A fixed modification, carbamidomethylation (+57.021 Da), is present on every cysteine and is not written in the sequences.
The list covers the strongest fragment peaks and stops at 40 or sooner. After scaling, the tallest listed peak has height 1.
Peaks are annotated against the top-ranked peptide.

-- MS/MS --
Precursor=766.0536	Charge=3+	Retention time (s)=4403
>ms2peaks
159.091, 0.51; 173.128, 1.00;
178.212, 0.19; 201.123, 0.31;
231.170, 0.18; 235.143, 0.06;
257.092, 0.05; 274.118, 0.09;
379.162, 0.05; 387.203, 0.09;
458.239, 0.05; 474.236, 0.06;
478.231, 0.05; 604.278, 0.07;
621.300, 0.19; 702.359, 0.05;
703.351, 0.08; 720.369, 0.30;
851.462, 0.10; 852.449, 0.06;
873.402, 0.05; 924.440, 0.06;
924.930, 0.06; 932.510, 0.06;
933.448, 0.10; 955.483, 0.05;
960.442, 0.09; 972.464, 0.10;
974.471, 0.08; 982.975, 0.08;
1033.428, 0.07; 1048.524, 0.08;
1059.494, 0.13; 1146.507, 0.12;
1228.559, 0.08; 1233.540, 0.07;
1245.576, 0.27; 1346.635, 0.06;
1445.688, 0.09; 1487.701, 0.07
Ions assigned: immonium W (159.091); a2 (173.128); b2 (201.123); y2 (231.170); WS internal (274.118); NTY internal (379.162); b3 (387.203); K[GG]NT internal (458.239); b4 (474.236); NTYV internal (478.231); K[GG]NTY internal (621.300); y6 (851.462); y7-H2O (932.510); y16²⁺ (955.483); y17²⁺ (1048.524); b11 (1233.540); b12 (1346.635); b13 (1445.688)
Putative IDs: {"TVWSSGDDKEQLVK[GG]NTYVL": "90%"}
Precursor mass error: +0.3 ppm | Intensity explained: 58% | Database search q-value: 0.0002 | Species: Homo sapiens | Neutral mass: 2295.139 Da | Order not shown by the fragments: T1-V2, S5-Q11, K14-Y17, V18-L19

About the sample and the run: The sample was prepared from Homo sapiens. Enzyme used for proteolysis: trypsin. Which instrument and fragmentation? Orbitrap Fusion Lumos and HCD.